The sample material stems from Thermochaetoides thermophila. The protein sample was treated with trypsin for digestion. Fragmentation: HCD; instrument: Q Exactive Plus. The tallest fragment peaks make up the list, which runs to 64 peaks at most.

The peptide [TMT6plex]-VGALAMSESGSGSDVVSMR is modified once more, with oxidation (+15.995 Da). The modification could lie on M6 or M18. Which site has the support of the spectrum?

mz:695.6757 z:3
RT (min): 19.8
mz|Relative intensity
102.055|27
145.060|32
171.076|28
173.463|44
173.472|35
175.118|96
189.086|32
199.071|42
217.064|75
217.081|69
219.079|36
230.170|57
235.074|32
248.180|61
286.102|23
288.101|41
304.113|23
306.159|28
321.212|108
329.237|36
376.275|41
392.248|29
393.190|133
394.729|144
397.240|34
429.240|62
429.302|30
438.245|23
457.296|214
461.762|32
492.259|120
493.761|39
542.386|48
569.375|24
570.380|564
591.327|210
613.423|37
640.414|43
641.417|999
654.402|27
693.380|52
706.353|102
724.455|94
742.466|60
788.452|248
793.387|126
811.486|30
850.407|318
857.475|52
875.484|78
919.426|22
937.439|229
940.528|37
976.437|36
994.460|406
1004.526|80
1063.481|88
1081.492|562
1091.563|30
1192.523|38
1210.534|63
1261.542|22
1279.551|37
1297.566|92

On the basis of y8 at 850.407, y10 at 994.460 and y11 at 1081.492, the site that fits is M6, not M18. The peptide is [TMT6plex]-VGALAM[Oxidation]SESGSGSDVVSMR, with the modification on M6.

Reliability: 0.99
Ions assigned: {"imm(E)": 102.055, "int. SG": 145.060, "y1": 175.118, "int. SE-CO": 189.086, "int. SE-H2O": 199.071, "int. M[Oxidation]S-H2O": 217.064, "int. SE": 217.081, "int. AM[Oxidation]": 219.079, "intact tag": 230.170, "int. M[Oxidation]S": 235.074, "int. SES-H2O": 286.102, "int. SES": 304.113, "y2": 306.159, "b1": 329.237, "y3": 393.190, "a3": 429.302, "b3": 457.296, "y4": 492.259, "a4": 542.386, "b4": 570.380, "y5": 591.327, "a5": 613.423, "b5": 641.417, "y6": 706.353, "b6-CH4SO": 724.455, "b6": 788.452, "y7": 793.387, "b7-CH4SO": 811.486, "y8": 850.407, "b7-H2O": 857.475, "b7": 875.484, "y9-H2O": 919.426, "y9": 937.439, "b8-CH4SO": 940.528, "y10": 994.460, "b8": 1004.526, "y11-H2O": 1063.481, "y11": 1081.492, "b9": 1091.563, "y12-H2O": 1192.523, "y12": 1210.534, "y13-H2O": 1279.551, "y13": 1297.566}